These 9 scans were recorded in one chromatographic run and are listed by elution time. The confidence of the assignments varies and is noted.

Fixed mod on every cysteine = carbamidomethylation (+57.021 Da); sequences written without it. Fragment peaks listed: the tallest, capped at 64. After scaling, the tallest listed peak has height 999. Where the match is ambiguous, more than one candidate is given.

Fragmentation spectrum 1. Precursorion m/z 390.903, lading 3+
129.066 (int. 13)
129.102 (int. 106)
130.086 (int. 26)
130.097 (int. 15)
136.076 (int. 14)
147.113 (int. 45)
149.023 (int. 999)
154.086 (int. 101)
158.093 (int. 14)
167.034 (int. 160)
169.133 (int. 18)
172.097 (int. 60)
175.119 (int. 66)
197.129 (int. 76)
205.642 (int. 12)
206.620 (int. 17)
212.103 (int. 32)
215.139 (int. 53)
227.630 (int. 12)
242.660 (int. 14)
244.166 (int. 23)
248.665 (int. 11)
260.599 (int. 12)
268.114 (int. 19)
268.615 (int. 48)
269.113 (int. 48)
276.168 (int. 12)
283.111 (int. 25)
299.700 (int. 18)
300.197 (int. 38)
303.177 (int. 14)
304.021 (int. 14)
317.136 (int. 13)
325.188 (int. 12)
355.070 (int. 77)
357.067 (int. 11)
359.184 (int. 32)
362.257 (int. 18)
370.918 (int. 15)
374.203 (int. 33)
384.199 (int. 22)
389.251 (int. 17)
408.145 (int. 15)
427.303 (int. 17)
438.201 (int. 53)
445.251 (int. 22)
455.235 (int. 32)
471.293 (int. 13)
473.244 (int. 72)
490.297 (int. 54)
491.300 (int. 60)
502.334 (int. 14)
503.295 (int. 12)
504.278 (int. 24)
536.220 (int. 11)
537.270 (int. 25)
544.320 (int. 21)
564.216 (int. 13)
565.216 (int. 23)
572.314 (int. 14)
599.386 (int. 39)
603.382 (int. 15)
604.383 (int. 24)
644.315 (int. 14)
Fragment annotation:
m/z 147.113: y1 +K
m/z 502.334: y4 +NLK
m/z 599.386: y5 +P
m/z 300.197: y5(2+)
m/z 473.244: b5
m/z 572.314: b6 +V
m/z 129.102: y1-H2O
m/z 130.086: y1-NH3
m/z 455.235: b5-H2O
m/z 445.251: a5
m/z 544.320: a6
Peptide: RAASSVPNLKK
Conf.: 90%
Monoisotopic mass: 1169.6881 Da

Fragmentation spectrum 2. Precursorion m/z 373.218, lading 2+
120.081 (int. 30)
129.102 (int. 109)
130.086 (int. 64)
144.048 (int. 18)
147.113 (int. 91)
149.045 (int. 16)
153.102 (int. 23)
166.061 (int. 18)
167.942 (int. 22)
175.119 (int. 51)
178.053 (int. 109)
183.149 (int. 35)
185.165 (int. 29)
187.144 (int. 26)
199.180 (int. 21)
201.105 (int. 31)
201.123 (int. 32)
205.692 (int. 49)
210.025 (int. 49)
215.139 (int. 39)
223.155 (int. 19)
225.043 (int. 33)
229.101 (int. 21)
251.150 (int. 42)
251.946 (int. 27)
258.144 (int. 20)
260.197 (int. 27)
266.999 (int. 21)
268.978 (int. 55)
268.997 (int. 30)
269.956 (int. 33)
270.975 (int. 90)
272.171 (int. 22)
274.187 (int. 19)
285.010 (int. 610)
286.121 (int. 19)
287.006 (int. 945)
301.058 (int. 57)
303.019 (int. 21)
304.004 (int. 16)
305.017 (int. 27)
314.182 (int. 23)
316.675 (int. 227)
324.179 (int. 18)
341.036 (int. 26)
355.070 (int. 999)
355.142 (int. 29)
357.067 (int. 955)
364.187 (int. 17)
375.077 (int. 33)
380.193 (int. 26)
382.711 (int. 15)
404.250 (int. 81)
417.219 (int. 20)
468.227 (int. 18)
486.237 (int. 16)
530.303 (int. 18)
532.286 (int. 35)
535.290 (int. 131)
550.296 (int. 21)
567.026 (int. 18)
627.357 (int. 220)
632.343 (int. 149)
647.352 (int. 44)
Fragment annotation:
m/z 147.113: y1 +K
m/z 260.197: y2 +I
m/z 404.250: y4 +GS
m/z 535.290: y5 +M
m/z 632.343: y6 +P
m/z 316.675: y6(2+)
m/z 486.237: b5
m/z 129.102: y1-H2O
m/z 130.086: y1-NH3
m/z 468.227: b5-H2O
m/z 183.149: a2
Peptide: LPMGSIK
Conf.: 90%
Monoisotopic mass: 744.4204 Da

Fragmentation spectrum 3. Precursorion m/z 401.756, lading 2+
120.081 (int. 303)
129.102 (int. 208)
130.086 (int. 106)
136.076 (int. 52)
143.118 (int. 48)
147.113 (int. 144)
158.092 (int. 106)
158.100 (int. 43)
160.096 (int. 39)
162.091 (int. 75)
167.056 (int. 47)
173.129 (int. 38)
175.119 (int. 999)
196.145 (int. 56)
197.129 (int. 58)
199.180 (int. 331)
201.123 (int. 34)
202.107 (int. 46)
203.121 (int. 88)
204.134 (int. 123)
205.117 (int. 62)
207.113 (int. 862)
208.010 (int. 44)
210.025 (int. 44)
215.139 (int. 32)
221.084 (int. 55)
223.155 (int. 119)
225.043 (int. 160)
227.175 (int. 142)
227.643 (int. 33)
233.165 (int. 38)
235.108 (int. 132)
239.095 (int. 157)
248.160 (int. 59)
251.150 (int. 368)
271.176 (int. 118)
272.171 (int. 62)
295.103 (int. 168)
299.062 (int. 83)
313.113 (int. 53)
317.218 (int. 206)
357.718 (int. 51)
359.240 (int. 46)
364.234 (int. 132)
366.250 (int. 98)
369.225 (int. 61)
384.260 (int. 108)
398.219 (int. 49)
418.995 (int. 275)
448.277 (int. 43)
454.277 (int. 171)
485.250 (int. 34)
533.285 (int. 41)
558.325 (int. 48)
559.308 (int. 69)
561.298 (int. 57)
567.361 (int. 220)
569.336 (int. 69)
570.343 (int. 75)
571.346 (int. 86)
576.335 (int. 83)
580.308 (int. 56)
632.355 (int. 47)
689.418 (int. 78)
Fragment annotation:
m/z 147.113: y1 +K
m/z 248.160: y2 +T
m/z 448.277: y4 +SL
m/z 576.335: y5 +Q
m/z 689.418: y6 +L
m/z 227.175: b2 +LL
m/z 129.102: y1-H2O
m/z 130.086: y1-NH3
m/z 558.325: y5-H2O
m/z 559.308: y5-NH3
m/z 199.180: a2
Peptide: LLQSLTK
Conf.: 90%
Monoisotopic mass: 801.4960 Da

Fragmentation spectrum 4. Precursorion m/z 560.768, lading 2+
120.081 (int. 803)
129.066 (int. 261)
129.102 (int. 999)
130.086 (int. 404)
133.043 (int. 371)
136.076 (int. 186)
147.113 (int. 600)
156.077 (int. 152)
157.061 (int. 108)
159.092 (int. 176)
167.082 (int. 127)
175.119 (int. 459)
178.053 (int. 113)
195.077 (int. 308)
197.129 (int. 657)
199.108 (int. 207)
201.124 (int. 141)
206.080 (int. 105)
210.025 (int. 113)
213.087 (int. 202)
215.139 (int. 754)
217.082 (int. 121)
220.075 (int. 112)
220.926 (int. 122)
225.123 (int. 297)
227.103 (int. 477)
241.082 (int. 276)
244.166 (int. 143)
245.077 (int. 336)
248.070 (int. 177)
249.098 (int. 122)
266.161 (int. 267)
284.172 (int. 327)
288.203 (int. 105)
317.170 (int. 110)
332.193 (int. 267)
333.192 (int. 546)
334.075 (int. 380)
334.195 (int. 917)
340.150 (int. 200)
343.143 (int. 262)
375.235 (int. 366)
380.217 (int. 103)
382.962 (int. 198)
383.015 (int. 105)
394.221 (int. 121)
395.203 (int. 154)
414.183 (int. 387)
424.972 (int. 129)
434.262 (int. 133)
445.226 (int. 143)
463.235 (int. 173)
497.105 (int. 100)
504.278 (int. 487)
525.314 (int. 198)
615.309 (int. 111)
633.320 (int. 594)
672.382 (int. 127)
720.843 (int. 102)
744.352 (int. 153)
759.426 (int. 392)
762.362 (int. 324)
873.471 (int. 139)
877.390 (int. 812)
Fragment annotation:
m/z 175.119: y1 +R
m/z 288.203: y2 +I
m/z 375.235: y3 +S
m/z 504.278: y4 +E
m/z 633.320: y5 +E
m/z 762.362: y6 +E
m/z 877.390: y7 +D
m/z 615.309: y5-H2O
m/z 744.352: y6-H2O
m/z 225.123: b2-H2O
m/z 340.150: b3-H2O
m/z 215.139: a2
Peptide: ELDEEESIR with an M+1 precursor
Conf.: 90%
Monoisotopic mass: 1118.5091 Da

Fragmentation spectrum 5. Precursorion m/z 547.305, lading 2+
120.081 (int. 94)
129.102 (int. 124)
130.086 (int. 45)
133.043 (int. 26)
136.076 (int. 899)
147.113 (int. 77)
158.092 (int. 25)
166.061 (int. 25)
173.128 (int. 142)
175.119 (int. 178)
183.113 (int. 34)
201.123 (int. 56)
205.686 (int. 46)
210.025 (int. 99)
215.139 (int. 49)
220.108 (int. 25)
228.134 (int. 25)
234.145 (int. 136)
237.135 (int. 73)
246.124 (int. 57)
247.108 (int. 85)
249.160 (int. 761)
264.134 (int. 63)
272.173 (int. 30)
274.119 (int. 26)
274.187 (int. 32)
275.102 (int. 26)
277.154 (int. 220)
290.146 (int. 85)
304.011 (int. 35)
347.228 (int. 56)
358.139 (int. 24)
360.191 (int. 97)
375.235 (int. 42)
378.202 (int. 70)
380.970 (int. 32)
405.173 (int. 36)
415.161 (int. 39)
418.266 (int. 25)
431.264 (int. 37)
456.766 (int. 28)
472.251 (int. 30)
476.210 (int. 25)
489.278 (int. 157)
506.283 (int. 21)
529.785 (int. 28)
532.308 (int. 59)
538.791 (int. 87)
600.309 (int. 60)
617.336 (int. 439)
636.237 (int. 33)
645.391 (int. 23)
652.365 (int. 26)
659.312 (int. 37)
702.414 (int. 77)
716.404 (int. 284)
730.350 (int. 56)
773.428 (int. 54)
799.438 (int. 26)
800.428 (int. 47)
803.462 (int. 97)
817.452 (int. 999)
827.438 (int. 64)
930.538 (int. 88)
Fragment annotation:
m/z 175.119: y1 +R
m/z 274.187: y2 +V
m/z 375.235: y3 +T
m/z 489.278: y4 +N
m/z 617.336: y5 +Q
m/z 716.404: y6 +V
m/z 817.452: y7 +T
m/z 930.538: y8 +L
m/z 277.154: b2 +YL
m/z 378.202: b3 +T
m/z 158.092: y1-NH3
m/z 472.251: y4-NH3
m/z 600.309: y5-NH3
m/z 799.438: y7-H2O
m/z 800.428: y7-NH3
m/z 456.766: y8-H2O(2+)
m/z 360.191: b3-H2O
m/z 249.160: a2
m/z 538.791: parent-NH3(2+)
m/z 173.128: int TV-CO
m/z 183.113: int TV-H2O
m/z 201.123: int TV
m/z 215.139: int LT
m/z 228.134: int VQ
m/z 136.076: Imm-Y
Peptide: YLTVQNTVR
Conf.: 99%
Monoisotopic mass: 1092.5928 Da

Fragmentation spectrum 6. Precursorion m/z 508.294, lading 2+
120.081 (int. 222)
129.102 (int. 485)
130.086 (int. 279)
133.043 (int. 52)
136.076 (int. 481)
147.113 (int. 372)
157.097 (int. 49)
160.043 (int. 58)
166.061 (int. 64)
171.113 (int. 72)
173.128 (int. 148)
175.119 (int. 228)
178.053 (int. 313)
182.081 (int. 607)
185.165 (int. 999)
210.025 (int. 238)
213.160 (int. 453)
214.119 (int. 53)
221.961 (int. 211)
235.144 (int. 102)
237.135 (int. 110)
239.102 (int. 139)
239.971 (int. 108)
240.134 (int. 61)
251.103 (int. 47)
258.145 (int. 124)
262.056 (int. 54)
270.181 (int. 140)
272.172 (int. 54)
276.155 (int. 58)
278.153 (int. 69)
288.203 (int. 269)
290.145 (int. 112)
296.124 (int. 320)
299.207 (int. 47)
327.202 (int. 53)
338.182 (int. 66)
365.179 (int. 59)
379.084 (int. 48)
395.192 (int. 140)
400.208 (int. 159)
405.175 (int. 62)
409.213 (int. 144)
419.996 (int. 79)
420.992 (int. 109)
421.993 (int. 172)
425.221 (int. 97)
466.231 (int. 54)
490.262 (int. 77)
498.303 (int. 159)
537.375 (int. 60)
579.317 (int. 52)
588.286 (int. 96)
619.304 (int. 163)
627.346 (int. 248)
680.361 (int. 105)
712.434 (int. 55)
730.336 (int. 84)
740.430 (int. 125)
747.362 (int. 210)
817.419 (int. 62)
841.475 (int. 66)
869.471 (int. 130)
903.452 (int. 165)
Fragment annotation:
m/z 147.113: y1 +K
m/z 276.155: y2 +E
m/z 627.346: b5
m/z 740.430: b6 +L
m/z 869.471: b7 +E
m/z 129.102: y1-H2O
m/z 130.086: y1-NH3
m/z 258.145: y2-H2O
m/z 712.434: a6
m/z 841.475: a7
Peptide: KLQEQLEK
Conf.: 60%
Apparently also in the isolation window: LGVQESDLR [z=2] - b2 171.113, y1 175.119, b3 270.181, y2 288.203, y4 490.262, y5 619.304, y6 747.362, y8 903.452

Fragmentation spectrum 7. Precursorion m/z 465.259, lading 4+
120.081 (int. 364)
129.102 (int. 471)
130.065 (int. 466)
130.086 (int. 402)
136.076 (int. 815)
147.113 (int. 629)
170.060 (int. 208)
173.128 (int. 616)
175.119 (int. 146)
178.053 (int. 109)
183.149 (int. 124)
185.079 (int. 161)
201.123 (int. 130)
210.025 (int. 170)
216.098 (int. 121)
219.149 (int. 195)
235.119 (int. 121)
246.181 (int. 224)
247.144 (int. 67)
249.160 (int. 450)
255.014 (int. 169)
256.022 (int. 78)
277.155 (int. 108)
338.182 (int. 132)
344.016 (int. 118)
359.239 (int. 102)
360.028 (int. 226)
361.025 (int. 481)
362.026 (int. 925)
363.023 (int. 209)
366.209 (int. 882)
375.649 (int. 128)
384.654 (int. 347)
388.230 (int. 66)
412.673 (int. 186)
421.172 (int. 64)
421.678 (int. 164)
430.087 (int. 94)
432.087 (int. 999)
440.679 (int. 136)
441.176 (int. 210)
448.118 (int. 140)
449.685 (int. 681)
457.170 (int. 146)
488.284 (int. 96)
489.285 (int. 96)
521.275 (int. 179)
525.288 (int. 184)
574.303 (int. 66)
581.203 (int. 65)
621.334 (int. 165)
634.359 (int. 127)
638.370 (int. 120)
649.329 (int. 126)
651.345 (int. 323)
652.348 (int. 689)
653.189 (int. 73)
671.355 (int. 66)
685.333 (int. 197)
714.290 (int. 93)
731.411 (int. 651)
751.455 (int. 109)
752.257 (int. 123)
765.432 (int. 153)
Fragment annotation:
m/z 175.119: y1 +R
m/z 388.230: y3 +VN
m/z 525.288: y4 +H
m/z 638.370: y5 +I
m/z 751.455: y6 +L
m/z 183.149: a2
Peptide: IPHVQGM(+15.99)SQILIHVNR
Conf.: 90%
Monoisotopic mass: 1857.0043 Da

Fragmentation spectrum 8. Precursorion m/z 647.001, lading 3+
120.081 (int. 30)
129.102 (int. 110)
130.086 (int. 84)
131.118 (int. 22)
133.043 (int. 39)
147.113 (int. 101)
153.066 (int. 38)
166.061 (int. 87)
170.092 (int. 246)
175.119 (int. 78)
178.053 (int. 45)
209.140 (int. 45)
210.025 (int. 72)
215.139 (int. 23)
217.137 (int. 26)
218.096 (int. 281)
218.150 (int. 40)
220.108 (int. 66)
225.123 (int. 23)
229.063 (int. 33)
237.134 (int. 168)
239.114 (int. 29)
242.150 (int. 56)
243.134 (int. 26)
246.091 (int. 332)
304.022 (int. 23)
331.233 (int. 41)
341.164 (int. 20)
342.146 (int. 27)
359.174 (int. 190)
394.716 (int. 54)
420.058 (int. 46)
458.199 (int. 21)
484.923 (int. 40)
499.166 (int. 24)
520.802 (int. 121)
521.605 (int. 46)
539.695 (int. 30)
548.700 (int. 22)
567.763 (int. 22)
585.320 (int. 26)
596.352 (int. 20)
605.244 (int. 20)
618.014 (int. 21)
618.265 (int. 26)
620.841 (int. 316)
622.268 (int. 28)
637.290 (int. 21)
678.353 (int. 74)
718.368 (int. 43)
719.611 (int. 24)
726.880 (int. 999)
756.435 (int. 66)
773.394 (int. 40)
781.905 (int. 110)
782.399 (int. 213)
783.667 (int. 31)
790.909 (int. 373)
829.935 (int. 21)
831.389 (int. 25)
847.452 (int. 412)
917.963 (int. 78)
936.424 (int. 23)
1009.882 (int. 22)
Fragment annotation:
m/z 175.119: y1 +R
m/z 756.435: y8
m/z 520.802: y10(2+) +QR
m/z 585.320: y11(2+) +E
m/z 620.841: y12(2+) +A
m/z 678.353: y13(2+) +D
m/z 726.880: y14(2+) +P
m/z 790.909: y15(2+) +Q
m/z 847.452: y16(2+) +I
m/z 246.091: b2 +NM
m/z 359.174: b3 +I
m/z 718.368: y14-NH3(2+)
m/z 781.905: y15-H2O(2+)
m/z 782.399: y15-NH3(2+)
m/z 229.063: b2-NH3
m/z 341.164: b3-H2O
m/z 342.146: b3-NH3
m/z 218.096: a2
m/z 242.150: int IQ
Peptide: NMIQPDAEQRPSAAALAR
Conf.: 99%
Monoisotopic mass: 1937.9741 Da

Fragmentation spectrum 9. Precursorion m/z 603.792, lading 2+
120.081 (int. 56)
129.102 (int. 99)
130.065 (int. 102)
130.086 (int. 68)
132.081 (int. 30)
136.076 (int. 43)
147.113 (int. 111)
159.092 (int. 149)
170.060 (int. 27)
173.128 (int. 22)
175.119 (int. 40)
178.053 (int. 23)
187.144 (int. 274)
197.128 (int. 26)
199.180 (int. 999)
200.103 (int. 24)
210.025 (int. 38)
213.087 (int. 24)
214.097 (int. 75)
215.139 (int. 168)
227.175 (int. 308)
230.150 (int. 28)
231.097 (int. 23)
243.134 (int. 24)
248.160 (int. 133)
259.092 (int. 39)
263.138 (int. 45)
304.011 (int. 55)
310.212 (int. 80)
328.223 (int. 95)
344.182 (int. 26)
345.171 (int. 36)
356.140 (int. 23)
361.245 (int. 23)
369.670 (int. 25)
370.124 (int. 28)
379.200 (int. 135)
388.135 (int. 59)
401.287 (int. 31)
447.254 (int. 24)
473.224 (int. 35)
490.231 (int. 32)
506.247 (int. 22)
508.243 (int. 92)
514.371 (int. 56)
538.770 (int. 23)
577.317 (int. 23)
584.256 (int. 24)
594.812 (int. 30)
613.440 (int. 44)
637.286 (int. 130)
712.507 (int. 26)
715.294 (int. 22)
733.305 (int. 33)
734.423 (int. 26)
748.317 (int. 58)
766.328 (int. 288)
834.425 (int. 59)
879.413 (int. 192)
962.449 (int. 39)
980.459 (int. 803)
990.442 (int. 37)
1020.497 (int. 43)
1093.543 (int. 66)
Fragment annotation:
m/z 147.113: y1 +K
m/z 248.160: y2 +T
m/z 361.245: y3 +L
m/z 577.317: y5 +TD
m/z 834.425: y7 +EQ
m/z 1020.497: y8 +W
m/z 129.102: y1-H2O
m/z 130.086: y1-NH3
m/z 230.150: y2-H2O
m/z 345.171: a2
m/z 159.092: Imm-W
Peptide: WWEQTDLTK
Conf.: 90%
Monoisotopic mass: 1205.5717 Da
Apparently also in the isolation window: LITLEEEMTK [z=2] - b2 227.175, b3 328.223, y3 379.200, y4 508.243, y5 637.286, y6 766.328, y7 879.413, y8 980.459, y9 1093.543

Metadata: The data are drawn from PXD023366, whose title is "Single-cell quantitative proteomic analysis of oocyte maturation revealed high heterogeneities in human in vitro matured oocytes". Sample species: Homo sapiens. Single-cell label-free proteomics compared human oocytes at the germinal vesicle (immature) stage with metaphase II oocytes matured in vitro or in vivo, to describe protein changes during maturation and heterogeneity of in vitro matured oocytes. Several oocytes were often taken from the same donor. Conditions of this sample: material: oocyte (single cell); time: metaphase II; treatment: in vitro maturation. Proteins were subjected to digestion with trypsin. Peptides were fragmented with HCD and the spectra were recorded on Q Exactive HF.